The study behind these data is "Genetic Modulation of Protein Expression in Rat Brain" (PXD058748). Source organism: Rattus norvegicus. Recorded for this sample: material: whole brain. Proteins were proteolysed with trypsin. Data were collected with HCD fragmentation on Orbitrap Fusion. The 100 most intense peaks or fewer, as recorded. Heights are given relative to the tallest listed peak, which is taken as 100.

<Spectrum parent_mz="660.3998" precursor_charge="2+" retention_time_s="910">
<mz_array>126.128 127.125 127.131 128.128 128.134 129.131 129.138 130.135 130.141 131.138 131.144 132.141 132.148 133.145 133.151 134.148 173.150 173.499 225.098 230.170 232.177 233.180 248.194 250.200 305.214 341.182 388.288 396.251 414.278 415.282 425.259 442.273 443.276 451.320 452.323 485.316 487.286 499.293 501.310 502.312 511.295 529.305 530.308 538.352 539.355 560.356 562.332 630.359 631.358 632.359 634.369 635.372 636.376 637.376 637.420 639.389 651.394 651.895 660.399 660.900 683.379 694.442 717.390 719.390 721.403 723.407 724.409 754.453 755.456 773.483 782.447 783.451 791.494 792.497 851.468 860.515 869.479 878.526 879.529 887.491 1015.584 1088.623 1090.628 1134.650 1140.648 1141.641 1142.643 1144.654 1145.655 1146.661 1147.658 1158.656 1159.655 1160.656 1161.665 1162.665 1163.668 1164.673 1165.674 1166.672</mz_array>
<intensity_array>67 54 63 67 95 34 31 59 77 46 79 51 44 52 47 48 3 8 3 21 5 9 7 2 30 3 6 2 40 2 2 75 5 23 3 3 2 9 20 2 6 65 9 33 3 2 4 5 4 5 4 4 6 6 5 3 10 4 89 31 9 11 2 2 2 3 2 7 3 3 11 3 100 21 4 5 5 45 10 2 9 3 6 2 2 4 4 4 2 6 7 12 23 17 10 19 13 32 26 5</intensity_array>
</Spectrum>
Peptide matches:
  (+304.21)-HSPGVSK(+304.21), confident
Mods: a TMTpro tag on the N-terminus and a TMTpro tag on K7; Elemental formula: C46[13C]14H100N12[15N]4O16; Calculated monoisotopic mass: 1318.7854 Da; Precursor error: -0.3 ppm; Explained intensity: 82%; Cleavages seen: 6 of 6; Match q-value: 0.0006; Residues the ladder does not order: none
Peak identities: 126.128 = tag reporter, 127.125 = tag reporter, 127.131 = tag reporter, 128.128 = tag reporter, 128.134 = tag reporter, 129.131 = tag reporter, 129.138 = tag reporter, 130.135 = tag reporter, 130.141 = tag reporter, 131.138 = tag reporter, 131.144 = tag reporter, 132.141 = tag reporter, 132.148 = tag reporter, 133.145 = tag reporter, 133.151 = tag reporter, 134.148 = tag reporter, 305.214 = whole tag, 341.182 = int SPGV, 396.251 = y5^2, 414.278 = a1, 415.282 = a1 iso1, 442.273 = b1, 443.276 = b1 iso1, 451.320 = y1, 452.323 = y1 iso1, 501.310 = a2, 502.312 = a2 iso1, 511.295 = b2-18, 529.305 = b2, 530.308 = b2 iso1, 538.352 = y2, 539.355 = y2 iso1, 637.420 = y3, 651.394 = prec-18^2, 651.895 = prec-18^2 iso1, 660.399 = prec^2, 660.900 = prec^2 iso1, 683.379 = b4, 694.442 = y4, 754.453 = a5, 755.456 = a5 iso1, 773.483 = y5-18, 782.447 = b5, 783.451 = b5 iso1, 791.494 = y5, 792.497 = y5 iso1, 851.468 = b6-18, 860.515 = y6-18, 869.479 = b6, 878.526 = y6, 879.529 = y6 iso1